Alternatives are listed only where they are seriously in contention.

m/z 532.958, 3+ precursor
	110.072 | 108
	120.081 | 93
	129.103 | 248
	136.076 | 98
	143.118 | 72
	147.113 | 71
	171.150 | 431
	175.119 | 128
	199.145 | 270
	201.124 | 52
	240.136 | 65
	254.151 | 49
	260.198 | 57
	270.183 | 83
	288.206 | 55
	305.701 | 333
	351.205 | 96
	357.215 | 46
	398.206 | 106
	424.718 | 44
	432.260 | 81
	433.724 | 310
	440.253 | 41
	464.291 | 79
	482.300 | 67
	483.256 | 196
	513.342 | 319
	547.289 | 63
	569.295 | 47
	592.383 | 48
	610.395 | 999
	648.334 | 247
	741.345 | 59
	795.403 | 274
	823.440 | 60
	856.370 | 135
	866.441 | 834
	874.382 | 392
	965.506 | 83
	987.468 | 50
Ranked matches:
* EKVTEGDDLPPGVIK	0.90
Matched intensity: 46%
Bonds covered: 6 of 14
Neutral mass: 1595.852 Da
Assigned peaks: 147.113 -> y1, 260.198 -> y2, 513.342 -> y5, 610.395 -> y6, 305.701 -> y6^2+, 357.215 -> b3, 874.382 -> b8, 987.468 -> b9, 129.103 -> y1-18, 240.136 -> b2-18, 440.253 -> b4-18, 569.295 -> b5-18, 741.345 -> b7-18, 856.370 -> b8-18, 254.151 -> internal PGV, 270.183 -> internal GVI, 351.205 -> internal PPGV, 464.291 -> internal PPGVI

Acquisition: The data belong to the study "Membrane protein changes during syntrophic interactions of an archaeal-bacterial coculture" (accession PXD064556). Organisms in this study: Nitratidesulfovibrio vulgaris str. Hildenborough and Methanococcus maripaludis S2. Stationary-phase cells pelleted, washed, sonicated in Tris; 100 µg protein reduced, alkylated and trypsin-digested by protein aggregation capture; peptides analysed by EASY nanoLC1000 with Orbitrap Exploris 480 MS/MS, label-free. Sample conditions: material: whole cells; medium: CCMA medium, anaerobic, 37 °C; time: stationary phase. The enzyme used for digestion was trypsin. MS instrument: Orbitrap Exploris 480 | fragmentation: HCD.